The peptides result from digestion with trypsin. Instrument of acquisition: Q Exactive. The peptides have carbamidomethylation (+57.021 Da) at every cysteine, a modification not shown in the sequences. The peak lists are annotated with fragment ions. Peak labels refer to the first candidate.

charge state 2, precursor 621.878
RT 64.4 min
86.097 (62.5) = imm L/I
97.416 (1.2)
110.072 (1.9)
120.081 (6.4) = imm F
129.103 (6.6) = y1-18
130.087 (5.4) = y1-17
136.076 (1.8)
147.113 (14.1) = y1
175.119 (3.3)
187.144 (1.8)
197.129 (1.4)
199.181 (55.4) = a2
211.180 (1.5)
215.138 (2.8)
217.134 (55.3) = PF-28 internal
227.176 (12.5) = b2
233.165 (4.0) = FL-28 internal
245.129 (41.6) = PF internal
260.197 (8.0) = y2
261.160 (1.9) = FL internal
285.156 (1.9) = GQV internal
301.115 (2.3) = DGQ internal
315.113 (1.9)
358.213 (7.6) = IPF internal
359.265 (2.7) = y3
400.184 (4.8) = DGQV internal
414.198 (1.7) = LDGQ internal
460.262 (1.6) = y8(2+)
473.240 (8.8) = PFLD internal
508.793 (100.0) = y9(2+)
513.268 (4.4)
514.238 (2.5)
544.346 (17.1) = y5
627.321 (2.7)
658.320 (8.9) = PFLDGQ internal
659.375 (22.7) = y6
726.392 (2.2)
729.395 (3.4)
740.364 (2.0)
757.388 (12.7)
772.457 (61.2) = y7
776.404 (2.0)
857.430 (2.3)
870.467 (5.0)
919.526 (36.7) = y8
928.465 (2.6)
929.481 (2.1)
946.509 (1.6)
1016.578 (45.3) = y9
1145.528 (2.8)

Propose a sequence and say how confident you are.
LIPFLDGQVIK (0.99)

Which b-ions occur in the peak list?
b2.

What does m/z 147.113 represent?
m/z: 147.113 | Ion: y1 | Description: the last residue (K), charge 1+

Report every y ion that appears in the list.
y1, y2, y3, y5, y6, y7, y8 and y9.

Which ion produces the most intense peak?
The ion observed at m/z 508.793 is y9(2+). It represents the last 9 residues (PFLDGQVIK), charge 2+.